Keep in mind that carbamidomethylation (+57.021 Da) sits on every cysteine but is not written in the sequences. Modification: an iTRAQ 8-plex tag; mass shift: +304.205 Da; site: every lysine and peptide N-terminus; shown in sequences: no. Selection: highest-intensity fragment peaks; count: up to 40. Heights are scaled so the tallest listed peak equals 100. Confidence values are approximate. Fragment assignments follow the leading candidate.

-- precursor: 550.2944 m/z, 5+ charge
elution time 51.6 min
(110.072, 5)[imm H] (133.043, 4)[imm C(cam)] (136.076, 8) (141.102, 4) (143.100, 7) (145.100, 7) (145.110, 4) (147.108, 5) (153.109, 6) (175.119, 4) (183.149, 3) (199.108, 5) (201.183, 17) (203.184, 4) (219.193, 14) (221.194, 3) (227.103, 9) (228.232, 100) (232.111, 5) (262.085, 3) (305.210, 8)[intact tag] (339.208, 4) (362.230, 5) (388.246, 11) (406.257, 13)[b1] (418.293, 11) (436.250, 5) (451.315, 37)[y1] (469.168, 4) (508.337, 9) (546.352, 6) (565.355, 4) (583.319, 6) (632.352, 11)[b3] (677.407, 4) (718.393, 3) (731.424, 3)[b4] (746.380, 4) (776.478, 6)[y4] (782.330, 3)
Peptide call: TPEVTCVVVDVSHEDPEVK
Match confidence: 90%
Chemical formula: C105[13C]14H195N29[15N]2O40S
Calculated mass: 2746.4309 Da
Share of listed intensity explained: 23%
Backbone bonds with an ion: 5 of 18
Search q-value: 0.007
Residues the ladder does not order: P2-E3, T5-D15, P16-V18

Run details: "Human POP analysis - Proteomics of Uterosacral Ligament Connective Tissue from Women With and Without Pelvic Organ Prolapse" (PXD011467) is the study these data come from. Taxon: Homo sapiens. Proteins were digested with trypsin. The peptides were measured on Q Exactive.